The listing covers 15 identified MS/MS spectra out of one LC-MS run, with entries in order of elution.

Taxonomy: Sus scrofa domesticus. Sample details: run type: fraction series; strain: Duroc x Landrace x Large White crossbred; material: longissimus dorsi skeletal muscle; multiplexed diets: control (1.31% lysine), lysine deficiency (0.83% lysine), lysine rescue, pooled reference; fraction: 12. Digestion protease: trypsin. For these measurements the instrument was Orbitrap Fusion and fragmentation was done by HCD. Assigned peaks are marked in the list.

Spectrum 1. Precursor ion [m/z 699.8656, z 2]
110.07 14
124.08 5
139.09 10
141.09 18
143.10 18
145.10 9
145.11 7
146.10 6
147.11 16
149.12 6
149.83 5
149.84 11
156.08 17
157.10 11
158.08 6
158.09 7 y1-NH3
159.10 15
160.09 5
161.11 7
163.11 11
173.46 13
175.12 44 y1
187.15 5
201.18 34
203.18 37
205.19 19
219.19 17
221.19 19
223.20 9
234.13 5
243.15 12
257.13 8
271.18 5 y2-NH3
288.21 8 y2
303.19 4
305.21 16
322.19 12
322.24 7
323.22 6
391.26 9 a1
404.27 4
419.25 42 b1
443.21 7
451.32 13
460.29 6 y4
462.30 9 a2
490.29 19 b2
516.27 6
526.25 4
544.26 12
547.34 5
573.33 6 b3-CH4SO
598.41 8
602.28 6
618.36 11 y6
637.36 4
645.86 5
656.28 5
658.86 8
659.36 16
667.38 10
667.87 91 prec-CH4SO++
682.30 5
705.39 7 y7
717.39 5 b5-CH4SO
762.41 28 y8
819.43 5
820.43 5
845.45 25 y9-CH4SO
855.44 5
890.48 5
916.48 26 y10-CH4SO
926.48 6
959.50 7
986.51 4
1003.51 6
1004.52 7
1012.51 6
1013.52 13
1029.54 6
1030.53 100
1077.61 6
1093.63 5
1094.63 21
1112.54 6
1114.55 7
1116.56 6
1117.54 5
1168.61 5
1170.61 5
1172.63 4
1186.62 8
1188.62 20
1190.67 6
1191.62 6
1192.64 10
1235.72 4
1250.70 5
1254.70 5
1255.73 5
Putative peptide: (itraq8)-NAM(ox)GSASATIR (99%)
Precursor mass error: -5.2 ppm | Intensity explained: 29%

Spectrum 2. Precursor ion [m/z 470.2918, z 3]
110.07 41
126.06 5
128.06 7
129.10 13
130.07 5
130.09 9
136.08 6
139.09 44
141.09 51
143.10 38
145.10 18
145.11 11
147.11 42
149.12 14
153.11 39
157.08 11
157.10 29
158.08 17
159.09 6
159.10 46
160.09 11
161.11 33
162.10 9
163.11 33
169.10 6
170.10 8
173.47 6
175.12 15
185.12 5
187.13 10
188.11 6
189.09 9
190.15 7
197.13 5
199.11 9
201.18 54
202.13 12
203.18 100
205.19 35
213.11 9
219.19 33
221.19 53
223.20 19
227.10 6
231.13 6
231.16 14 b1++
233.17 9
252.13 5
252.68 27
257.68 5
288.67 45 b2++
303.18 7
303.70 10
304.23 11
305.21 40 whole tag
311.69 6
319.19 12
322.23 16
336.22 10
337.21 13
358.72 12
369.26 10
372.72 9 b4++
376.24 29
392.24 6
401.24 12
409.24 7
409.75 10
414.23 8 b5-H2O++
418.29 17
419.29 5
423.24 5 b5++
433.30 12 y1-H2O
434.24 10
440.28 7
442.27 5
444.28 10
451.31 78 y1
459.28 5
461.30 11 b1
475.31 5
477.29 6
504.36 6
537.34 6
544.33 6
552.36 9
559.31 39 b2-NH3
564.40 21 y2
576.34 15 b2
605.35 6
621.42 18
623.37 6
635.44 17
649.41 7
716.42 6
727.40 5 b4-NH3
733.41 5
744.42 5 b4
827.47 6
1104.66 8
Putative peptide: (itraq8)-RDPATLK(itraq8) (90%)
Precursor mass error: -8.8 ppm | Intensity explained: 19%

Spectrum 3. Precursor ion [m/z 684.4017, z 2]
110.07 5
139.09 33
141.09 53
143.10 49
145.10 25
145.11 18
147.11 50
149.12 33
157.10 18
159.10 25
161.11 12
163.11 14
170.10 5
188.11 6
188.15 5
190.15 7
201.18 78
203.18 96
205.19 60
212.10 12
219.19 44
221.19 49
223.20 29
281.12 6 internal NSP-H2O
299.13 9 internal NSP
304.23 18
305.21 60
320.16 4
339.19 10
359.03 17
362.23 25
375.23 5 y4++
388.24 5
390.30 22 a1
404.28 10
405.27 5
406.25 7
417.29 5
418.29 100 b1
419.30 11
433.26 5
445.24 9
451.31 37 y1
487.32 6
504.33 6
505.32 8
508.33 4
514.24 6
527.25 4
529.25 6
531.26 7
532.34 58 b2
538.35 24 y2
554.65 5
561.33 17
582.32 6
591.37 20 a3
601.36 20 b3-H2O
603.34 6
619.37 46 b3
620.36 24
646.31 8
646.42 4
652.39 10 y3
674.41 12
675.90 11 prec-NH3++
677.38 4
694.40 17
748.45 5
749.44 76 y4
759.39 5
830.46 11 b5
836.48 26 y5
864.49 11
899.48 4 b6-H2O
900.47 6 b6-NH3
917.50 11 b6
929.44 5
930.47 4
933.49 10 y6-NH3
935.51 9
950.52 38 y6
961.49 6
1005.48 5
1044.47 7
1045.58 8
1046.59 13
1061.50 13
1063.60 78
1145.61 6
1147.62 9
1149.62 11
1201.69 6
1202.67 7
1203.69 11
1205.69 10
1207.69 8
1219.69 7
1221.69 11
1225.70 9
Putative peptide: (itraq8)-INSPNSK(itraq8) (99%)
Precursor mass error: -10.3 ppm | Intensity explained: 29%

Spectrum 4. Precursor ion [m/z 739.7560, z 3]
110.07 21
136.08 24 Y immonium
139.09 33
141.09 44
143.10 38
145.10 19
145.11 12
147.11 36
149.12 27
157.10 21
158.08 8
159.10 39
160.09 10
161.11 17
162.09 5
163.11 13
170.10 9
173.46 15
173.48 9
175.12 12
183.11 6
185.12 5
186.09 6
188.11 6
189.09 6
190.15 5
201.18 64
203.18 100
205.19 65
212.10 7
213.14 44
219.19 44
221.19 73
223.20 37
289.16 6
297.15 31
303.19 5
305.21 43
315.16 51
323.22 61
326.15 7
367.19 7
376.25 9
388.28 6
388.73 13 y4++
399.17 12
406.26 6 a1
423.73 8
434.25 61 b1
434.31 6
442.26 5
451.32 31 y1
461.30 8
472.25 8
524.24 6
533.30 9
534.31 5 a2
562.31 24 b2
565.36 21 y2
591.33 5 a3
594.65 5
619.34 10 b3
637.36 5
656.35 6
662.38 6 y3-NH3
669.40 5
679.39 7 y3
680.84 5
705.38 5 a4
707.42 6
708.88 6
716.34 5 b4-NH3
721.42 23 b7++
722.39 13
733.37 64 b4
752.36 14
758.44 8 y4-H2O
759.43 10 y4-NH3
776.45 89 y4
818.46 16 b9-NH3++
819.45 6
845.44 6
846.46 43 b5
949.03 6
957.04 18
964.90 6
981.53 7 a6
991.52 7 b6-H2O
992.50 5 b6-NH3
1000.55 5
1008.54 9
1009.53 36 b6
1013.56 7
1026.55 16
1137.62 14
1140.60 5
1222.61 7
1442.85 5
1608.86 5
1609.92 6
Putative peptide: (itraq8)-EQGNIYK(itraq8)PNNK(itraq8) (99%)
Precursor mass error: -9.9 ppm | Intensity explained: 29%

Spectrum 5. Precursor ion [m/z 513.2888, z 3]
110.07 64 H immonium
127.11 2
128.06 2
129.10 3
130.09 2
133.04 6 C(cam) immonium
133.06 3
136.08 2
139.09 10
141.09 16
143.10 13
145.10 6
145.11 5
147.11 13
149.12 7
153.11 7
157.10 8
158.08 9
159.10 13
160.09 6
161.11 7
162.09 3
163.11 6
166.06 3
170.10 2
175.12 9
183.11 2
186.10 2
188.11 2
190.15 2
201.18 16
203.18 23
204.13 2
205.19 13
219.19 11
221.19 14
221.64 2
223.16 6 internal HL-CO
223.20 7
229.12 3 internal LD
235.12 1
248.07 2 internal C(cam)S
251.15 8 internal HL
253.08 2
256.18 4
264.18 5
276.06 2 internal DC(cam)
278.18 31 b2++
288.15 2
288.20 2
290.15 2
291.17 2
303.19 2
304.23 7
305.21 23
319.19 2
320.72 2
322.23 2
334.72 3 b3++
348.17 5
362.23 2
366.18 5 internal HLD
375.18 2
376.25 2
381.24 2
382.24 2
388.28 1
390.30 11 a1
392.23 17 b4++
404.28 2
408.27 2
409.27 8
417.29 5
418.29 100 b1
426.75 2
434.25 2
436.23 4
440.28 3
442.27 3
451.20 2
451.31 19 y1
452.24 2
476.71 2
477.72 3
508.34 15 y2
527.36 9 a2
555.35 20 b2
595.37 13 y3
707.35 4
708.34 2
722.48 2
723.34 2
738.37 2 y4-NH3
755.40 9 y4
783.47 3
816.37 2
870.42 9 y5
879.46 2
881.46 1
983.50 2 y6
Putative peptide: (itraq8)-IHLDC(cam)SGK(itraq8) (99%)
Precursor mass error: -6.4 ppm | Intensity explained: 48%

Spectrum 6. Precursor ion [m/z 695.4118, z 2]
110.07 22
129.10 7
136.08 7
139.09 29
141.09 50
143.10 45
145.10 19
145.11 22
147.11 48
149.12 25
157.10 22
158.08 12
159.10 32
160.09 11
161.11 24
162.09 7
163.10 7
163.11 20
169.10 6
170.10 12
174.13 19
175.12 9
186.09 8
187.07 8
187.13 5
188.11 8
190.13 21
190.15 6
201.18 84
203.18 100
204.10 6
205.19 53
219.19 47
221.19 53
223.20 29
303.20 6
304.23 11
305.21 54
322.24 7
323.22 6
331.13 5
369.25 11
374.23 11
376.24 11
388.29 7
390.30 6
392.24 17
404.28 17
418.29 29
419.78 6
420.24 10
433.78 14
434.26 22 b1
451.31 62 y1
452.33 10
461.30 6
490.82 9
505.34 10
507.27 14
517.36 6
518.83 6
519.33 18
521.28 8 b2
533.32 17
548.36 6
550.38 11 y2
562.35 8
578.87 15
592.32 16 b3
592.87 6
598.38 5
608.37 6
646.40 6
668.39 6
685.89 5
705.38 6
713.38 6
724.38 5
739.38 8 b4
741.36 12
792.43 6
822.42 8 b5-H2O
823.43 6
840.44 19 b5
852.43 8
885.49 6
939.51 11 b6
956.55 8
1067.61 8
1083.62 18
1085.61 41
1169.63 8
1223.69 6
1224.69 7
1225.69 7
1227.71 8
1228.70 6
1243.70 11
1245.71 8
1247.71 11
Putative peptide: (itraq8)-ESAFTVK(itraq8) (90%)
Precursor mass error: -2.5 ppm | Intensity explained: 10%

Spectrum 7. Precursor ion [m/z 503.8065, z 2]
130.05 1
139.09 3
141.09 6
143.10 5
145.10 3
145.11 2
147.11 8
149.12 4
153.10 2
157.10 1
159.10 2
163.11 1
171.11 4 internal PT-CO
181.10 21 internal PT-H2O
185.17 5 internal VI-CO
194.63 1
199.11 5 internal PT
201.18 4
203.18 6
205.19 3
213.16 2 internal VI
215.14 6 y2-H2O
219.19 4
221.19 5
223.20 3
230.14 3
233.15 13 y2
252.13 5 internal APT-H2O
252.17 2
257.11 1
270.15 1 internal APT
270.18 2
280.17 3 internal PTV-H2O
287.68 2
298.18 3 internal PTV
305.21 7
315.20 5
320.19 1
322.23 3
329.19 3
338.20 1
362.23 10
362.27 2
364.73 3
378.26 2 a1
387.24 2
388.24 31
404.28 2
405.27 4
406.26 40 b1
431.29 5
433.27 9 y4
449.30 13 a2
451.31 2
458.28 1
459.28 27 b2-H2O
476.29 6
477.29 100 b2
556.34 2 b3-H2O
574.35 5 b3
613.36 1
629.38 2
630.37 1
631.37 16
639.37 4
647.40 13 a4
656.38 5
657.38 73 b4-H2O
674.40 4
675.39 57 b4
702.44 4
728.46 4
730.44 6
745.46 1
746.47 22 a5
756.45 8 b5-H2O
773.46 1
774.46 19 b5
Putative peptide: (itraq8)-TAPTVIT (90%)
Precursor mass error: -2.8 ppm | Intensity explained: 68%

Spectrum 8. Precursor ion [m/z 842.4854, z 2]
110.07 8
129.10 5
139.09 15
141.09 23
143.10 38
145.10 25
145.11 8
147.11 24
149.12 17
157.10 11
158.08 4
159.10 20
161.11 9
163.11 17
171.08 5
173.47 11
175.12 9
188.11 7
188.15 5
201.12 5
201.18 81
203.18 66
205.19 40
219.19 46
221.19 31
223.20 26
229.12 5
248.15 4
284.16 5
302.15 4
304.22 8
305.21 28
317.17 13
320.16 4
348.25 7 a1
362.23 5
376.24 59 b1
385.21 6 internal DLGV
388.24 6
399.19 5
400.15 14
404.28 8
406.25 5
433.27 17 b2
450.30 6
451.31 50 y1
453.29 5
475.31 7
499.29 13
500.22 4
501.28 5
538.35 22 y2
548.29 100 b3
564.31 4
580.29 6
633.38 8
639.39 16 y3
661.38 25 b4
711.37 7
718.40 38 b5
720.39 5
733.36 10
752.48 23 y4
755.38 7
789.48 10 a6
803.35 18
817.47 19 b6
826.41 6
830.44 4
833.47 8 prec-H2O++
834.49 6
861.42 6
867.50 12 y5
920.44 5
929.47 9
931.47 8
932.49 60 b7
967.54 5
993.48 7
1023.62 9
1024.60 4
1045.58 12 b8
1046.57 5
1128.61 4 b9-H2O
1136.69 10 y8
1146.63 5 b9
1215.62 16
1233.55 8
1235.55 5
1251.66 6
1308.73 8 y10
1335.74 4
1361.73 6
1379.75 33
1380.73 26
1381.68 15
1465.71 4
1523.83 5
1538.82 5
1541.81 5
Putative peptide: (itraq8)-AGDLGVDLTSK(itraq8) (99%)
Precursor mass error: -6.0 ppm | Intensity explained: 34%

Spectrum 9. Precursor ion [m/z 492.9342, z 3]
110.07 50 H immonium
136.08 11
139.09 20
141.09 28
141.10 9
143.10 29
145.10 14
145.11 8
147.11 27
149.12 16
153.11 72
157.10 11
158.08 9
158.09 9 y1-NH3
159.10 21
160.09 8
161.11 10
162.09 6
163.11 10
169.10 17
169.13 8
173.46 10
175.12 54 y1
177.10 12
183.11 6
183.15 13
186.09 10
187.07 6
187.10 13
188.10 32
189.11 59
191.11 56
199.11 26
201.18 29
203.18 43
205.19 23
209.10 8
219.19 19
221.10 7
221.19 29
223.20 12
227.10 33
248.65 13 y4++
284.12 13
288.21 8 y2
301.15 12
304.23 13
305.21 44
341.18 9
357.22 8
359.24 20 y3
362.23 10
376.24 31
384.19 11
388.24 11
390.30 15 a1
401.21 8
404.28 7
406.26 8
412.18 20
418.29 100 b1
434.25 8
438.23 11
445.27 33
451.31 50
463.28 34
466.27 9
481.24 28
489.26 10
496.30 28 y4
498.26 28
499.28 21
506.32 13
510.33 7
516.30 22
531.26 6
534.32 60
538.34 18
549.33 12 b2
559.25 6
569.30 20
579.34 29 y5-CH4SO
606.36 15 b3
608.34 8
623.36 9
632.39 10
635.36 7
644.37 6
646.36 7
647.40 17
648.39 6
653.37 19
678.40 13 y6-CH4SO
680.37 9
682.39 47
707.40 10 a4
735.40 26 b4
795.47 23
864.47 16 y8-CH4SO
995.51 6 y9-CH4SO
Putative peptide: (itraq8)-IMGEVM(ox)HALR (99%)
Precursor mass error: -5.9 ppm | Intensity explained: 22%

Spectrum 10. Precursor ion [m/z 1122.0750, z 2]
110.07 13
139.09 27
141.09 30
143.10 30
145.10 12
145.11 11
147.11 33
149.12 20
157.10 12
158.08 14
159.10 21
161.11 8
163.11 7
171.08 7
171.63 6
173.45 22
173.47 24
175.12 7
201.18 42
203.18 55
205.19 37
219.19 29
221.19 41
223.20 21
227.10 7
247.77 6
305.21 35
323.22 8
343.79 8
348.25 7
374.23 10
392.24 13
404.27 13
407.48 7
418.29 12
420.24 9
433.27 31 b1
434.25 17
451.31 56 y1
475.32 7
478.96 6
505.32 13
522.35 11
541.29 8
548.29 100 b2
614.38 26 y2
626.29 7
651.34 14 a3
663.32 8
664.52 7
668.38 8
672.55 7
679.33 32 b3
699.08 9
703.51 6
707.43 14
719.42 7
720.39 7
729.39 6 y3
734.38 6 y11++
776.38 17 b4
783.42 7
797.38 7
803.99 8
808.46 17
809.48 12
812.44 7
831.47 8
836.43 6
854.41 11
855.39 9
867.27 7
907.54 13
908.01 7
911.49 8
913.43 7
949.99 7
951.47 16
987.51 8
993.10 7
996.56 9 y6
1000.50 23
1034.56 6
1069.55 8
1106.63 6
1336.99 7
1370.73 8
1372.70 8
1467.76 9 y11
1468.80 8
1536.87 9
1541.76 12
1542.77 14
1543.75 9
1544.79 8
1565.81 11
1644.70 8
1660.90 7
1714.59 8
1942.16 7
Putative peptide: (itraq8)-QDMPPPGGYGPIDYK(itraq8) (99%)
Precursor mass error: -8.9 ppm | Intensity explained: 21%

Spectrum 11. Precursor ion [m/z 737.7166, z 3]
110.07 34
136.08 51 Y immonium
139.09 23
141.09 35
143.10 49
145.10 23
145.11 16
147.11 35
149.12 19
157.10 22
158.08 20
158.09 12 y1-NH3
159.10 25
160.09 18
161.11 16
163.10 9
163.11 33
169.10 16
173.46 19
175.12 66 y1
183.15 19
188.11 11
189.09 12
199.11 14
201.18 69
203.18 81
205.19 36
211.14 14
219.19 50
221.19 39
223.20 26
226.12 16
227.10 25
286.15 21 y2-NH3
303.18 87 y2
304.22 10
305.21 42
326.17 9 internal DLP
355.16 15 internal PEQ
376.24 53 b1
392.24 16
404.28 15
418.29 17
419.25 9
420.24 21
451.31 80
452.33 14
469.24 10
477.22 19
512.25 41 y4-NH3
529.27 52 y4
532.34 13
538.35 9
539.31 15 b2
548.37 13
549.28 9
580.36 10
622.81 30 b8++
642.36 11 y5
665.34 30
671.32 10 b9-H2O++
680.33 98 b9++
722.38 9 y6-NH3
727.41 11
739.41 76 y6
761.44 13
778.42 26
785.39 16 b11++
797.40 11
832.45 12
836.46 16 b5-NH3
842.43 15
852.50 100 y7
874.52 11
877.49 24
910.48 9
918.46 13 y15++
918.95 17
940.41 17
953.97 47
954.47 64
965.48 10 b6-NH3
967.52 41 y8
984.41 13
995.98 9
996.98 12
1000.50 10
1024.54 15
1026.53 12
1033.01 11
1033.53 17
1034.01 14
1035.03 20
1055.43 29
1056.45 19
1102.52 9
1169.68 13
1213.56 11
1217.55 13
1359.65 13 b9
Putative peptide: (itraq8)-AYTGREFDDLPLPEQR (99%)
Precursor mass error: +0.2 ppm | Intensity explained: 34%

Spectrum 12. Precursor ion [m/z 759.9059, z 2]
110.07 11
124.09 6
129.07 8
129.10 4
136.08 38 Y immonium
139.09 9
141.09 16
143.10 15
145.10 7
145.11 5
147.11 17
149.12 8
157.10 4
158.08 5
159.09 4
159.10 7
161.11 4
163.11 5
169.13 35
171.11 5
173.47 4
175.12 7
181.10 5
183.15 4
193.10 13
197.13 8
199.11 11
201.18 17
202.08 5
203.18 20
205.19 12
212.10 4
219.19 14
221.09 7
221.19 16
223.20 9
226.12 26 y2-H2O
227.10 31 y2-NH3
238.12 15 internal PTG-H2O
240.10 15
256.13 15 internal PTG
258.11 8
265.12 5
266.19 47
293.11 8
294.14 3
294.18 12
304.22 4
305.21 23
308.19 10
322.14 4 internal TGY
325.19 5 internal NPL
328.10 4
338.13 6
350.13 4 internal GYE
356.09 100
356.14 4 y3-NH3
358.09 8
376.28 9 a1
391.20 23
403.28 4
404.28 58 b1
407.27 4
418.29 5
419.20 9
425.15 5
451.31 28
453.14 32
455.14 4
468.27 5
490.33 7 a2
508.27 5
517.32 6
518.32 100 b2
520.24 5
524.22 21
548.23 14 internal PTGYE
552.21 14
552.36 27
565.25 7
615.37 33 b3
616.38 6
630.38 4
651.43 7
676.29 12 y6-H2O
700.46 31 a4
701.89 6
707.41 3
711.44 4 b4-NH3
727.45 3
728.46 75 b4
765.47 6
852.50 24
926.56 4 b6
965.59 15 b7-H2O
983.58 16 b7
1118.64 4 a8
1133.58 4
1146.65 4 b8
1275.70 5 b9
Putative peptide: (itraq8)-VNPLPTGYEQP (99%)
Precursor mass error: -4.0 ppm | Intensity explained: 39%

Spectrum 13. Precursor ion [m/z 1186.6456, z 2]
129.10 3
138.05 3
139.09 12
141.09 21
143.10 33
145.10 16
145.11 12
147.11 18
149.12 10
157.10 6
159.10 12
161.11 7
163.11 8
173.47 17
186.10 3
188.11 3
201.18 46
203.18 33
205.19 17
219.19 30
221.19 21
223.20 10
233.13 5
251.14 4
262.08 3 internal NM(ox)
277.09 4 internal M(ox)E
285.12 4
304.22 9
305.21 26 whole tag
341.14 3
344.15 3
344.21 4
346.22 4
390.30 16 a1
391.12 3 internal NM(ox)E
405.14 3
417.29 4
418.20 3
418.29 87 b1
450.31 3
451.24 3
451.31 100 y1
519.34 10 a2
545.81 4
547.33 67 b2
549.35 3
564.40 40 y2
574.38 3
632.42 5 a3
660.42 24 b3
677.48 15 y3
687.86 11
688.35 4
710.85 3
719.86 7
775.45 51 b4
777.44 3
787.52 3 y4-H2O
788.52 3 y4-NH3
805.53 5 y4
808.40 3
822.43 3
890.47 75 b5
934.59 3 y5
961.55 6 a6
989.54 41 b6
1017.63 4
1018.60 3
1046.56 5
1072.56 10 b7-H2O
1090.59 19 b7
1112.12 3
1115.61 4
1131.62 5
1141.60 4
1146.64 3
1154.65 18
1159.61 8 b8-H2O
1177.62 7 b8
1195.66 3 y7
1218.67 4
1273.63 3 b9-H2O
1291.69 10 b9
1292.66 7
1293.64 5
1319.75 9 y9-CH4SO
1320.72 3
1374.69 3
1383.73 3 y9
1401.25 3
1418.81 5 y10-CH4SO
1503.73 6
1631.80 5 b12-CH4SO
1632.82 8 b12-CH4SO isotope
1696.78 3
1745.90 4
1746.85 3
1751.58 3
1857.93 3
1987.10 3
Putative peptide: (itraq8)-LELDDVTSNM(ox)EQIIK(itraq8) (99%)
Precursor mass error: +0.0 ppm | Intensity explained: 56%

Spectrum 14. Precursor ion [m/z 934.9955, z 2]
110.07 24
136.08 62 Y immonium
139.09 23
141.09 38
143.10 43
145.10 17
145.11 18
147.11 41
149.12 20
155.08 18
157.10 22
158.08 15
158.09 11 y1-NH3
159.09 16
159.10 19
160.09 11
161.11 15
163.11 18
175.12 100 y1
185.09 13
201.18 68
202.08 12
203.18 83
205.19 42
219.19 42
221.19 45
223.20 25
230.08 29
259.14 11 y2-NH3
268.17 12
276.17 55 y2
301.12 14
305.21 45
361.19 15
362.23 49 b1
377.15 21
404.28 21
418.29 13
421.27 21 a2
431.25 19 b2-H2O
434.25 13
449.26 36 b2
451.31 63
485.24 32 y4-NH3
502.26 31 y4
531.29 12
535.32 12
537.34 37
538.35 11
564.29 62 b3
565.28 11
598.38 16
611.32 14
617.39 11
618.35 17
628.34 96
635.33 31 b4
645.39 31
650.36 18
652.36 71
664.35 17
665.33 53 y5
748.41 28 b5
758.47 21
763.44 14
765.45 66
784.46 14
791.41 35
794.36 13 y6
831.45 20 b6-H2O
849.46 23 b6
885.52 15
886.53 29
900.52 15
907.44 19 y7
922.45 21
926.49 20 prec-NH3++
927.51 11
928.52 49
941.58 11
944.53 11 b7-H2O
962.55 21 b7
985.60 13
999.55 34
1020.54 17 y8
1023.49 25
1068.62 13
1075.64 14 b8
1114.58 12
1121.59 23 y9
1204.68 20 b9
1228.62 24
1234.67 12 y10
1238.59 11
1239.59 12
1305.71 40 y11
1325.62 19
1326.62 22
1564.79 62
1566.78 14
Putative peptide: (itraq8)-GSDALTLLEYPETR (99%)
Precursor mass error: -3.7 ppm | Intensity explained: 31%

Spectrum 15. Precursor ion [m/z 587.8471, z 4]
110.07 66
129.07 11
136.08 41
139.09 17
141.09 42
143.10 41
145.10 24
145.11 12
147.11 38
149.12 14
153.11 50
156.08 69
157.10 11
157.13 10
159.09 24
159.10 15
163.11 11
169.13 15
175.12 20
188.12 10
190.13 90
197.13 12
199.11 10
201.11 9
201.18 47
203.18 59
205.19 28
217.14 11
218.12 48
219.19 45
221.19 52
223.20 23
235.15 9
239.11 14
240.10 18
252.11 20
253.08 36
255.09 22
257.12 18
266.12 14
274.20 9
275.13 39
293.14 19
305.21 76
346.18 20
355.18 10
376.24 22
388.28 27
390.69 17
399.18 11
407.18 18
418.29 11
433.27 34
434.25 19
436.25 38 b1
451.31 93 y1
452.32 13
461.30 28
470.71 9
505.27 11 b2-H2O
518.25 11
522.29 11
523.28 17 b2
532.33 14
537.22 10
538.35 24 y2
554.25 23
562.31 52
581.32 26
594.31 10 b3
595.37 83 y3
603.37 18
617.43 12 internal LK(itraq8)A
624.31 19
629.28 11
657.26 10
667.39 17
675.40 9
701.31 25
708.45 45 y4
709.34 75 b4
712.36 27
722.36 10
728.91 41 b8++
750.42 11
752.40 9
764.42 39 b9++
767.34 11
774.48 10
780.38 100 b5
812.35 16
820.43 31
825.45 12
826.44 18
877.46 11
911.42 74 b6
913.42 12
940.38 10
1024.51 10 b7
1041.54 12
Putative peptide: (itraq8)-MSADAMLK(itraq8)ALLGSK(itraq8) (99%)
Precursor mass error: -6.1 ppm | Intensity explained: 26%